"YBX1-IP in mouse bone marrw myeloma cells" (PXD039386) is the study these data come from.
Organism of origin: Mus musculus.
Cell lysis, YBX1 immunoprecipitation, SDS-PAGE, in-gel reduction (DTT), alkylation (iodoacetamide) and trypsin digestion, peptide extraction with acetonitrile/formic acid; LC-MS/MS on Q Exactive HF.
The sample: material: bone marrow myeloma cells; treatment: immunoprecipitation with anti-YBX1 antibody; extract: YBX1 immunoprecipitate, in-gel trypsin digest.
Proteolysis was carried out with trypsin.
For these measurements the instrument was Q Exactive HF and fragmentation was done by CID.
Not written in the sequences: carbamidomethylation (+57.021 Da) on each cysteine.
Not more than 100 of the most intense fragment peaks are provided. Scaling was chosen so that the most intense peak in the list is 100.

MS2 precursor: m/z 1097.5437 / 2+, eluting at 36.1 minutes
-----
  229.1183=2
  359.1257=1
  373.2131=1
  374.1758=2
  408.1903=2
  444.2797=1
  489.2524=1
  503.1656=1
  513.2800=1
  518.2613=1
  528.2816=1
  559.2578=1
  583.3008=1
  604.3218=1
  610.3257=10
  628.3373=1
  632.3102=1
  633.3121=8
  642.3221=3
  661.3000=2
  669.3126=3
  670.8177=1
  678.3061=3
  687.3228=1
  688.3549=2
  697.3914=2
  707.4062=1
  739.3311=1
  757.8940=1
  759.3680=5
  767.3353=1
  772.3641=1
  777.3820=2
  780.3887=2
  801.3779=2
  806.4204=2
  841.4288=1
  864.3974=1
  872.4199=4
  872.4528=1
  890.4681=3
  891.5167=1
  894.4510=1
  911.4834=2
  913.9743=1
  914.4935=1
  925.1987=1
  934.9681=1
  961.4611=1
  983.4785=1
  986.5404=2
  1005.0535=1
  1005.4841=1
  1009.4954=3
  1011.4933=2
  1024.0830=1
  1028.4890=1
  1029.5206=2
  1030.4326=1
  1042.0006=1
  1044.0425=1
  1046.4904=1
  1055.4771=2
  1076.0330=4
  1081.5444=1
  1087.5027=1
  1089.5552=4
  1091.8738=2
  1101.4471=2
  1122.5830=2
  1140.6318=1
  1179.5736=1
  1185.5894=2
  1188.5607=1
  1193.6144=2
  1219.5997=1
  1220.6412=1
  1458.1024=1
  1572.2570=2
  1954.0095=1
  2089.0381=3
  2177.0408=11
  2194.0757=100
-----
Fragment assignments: none made
Peptide: no reliable match